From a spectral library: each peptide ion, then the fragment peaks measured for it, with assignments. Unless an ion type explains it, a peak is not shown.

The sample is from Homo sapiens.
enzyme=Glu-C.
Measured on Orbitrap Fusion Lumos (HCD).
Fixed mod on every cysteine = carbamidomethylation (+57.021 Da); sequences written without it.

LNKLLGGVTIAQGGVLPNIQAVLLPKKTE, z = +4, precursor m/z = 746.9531
148.060	11	y1
200.103	14	internal AQ
212.103	14	internal PN
214.118	23	internal GGV
226.155	12	b4-H2O^2+
228.134	10	b2
242.150	7	internal IQ
249.108	7	y2
325.187	12	internal LPN
327.203	14	internal LGGV
342.177	6	internal QGGV
354.250	10	internal PKK
377.203	15	y3
439.777	14	b9-H2O^2+
448.783	9	b9^2+
453.245	9	internal PNIQ
469.313	13	b4
484.293	12	y13^3+
496.319	6	b10-H2O^2+
582.397	16	b5
602.351	73	y5
623.351	10	internal PNIQAV
715.435	20	y6
725.936	100	y13^2+
782.478	34	y14^2+
795.508	16	b8
828.517	17	y7
832.008	6	y15^2+
860.523	15	y16^2+
878.545	23	b9-H2O
889.033	50	y17^2+
896.556	38	b9
927.587	14	y8
944.554	15	y18-NH3^2+
953.062	10	y18^2+
953.562	14	y18^2+ iso1
988.581	11	y19^2+
989.083	20	y19^2+ iso1
991.633	7	b10-H2O
998.624	16	y9
1009.639	13	b10
1080.680	13	b11
1109.664	8	y10-NH3
1126.683	18	y10
1450.863	59	y13
1563.950	7	y14
Assignment confidence: firm